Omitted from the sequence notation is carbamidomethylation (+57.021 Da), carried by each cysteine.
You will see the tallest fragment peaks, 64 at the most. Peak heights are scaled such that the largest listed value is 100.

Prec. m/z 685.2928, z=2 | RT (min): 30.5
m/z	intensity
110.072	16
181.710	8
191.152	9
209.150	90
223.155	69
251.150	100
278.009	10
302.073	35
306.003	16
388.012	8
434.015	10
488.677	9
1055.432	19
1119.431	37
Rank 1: HLPM[Oxidation]YDEM[Oxidation]SSK (low)
Precursor neutral mass: 1368.571 Da
Peak annotations: 251.150 [b2]; 223.155 [a2]; 1119.431 [y9]; 1055.432 [y9-CH4SO]; 110.072 [imm H]

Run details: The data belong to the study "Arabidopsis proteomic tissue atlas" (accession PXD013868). The sample was taken from Arabidopsis thaliana. The protease here was trypsin. Run on Q Exactive HF, fragmented with HCD.